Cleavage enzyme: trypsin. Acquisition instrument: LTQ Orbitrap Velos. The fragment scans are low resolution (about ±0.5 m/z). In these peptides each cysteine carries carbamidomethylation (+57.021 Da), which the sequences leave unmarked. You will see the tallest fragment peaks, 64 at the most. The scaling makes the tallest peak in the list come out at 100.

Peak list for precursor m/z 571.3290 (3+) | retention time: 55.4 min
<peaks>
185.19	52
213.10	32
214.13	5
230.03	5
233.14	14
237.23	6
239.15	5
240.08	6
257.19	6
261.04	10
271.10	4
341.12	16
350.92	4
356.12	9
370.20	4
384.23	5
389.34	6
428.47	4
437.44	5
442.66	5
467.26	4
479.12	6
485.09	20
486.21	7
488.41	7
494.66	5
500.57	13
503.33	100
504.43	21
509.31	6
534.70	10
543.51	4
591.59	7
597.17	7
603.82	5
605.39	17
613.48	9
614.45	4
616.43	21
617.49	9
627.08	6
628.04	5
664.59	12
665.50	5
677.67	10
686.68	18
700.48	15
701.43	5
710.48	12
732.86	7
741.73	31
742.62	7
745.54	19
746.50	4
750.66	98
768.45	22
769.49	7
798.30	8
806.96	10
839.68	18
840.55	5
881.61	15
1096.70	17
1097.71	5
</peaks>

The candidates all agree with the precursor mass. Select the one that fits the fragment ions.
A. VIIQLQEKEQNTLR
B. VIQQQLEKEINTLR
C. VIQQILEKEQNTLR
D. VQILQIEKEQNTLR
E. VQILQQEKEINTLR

VIQQQLEKEINTLR (B). The counts of b and y ions that match are 8 for A, 16 for B, 10 for C, 9 for D and 14 for E.

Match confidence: firm
Fragment annotation: a2 185.19, b2 213.10, b3 341.12, y3 389.34, y7^2 437.44, y4 503.33, y4+i 504.43, b10^2 605.39, y10-H2O^2 613.48, y5 616.43, y5+i 617.49, y11-H2O^2 677.67, y11^2 686.68, b6 710.48, y12-H2O^2 741.73, y6 745.54, y6+i 746.50, y12^2 750.66, y13^2 806.96, b7 839.68, b7+i 840.55, b9 1096.70